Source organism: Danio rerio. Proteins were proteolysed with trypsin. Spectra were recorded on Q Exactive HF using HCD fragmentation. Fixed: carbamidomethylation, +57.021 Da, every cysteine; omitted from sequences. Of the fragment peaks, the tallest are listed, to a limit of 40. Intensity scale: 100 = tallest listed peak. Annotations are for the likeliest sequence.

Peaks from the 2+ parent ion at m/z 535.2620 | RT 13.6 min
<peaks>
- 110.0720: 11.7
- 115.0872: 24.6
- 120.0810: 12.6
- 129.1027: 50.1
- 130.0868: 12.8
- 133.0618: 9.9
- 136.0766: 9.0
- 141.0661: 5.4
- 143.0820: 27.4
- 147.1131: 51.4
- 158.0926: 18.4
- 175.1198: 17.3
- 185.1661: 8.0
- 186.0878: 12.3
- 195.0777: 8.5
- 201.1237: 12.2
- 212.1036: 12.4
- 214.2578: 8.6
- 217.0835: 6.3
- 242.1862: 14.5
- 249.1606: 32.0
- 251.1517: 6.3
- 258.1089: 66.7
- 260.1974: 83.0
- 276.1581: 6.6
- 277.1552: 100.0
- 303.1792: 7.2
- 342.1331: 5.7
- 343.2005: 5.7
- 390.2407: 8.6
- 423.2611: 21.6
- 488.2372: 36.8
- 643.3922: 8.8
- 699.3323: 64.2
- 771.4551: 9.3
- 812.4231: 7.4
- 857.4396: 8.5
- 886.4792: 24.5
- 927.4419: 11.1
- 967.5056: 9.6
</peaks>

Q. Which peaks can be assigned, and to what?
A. 115.0872 = a2 | 129.1027 = y1-H2O | 130.0868 = y1-NH3 | 143.0820 = b2 | 147.1131 = y1 | 258.1089 = b3 | 276.1581 = y2 | 342.1331 = internal PDE | 488.2372 = y4 | 699.3323 = y6 | 812.4231 = y7 | 927.4419 = y8

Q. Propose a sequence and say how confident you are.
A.
* AADLPNPDEK	0.99

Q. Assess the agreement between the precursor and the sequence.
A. Expected m/z 535.2617; deviation +0.6 ppm.

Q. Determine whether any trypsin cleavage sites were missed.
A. No missed sites.

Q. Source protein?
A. Uncharacterized protein LOC322379 precursor (tfpil, E7FAB1), residues 153 to 162.

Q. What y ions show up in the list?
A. y1, y2, y4, y6, y7 and y8.